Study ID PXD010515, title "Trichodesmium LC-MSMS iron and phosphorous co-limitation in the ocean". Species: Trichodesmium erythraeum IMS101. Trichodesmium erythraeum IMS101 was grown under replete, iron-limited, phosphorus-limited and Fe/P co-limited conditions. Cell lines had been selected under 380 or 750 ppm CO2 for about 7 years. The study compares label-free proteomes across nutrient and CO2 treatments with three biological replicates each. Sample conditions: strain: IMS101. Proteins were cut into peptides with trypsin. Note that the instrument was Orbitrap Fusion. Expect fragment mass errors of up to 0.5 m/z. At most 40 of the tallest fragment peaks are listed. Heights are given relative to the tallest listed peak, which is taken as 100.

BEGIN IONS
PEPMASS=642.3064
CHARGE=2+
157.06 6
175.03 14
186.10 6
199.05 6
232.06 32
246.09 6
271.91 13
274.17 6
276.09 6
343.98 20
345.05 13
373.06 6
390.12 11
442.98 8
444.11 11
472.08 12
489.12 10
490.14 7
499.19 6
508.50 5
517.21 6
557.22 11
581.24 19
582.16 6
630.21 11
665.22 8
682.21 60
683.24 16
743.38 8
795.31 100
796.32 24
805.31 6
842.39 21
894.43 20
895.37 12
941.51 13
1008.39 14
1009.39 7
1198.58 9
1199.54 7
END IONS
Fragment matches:
175.03 → y1+
232.06 → y2+
581.24 → y5+
682.21 → y6+
795.31 → y7+
894.43 → y8+
1008.39 → y9+
276.09 → b3+
390.12 → b4+
489.12 → b5+
157.06 → y1-H2O+
665.22 → y6-NH3+
373.06 → b4-NH3+
472.08 → b5-NH3+
582.16 → y5+ iso1
683.24 → y6+ iso1
796.32 → y7+ iso1
895.37 → y8+ iso1
1009.39 → y9+ iso1
Match: SGMNVITSFDGR (99%)
Modifications: none
Elemental formula: C53H86N16O19S
Calculated monoisotopic mass: 1282.5976 Da
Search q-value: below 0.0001
Organism: Trichodesmium erythraeum
Observed mass: 1282.598 Da
Order not fixed by the main ion series: S1-M3, S8-D10